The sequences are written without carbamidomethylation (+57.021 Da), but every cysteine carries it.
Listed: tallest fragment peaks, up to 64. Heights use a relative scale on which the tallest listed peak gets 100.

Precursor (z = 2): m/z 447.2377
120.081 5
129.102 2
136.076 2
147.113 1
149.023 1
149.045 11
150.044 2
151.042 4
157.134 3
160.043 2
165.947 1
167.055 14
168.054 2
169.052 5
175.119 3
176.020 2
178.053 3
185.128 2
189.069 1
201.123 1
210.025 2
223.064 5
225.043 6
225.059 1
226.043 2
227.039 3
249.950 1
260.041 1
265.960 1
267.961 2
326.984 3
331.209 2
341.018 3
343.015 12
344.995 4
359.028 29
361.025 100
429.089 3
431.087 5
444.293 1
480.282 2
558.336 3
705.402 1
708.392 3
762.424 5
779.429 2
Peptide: MGFNIGVR
How sure: fairly high
Molecular formula: C39H64N12O10S; Intensity explained: 7%; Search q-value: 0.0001; Taxon: Homo sapiens; Stretches of unproven order: G6-V7
Peak assignments: 175.119 -> y1 | 331.209 -> y3 | 444.293 -> y4 | 558.336 -> y5 | 705.402 -> y6 | 762.424 -> y7 | 189.069 -> b2 | 120.081 -> immonium F

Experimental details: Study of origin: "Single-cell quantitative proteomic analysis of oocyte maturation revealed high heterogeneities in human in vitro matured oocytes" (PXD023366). Taxon: Homo sapiens. Recorded for this sample: material: oocyte (single cell); time: germinal vesicle stage; treatment: none (immature). Proteolysis was carried out with trypsin. Run on Q Exactive HF, fragmented with HCD.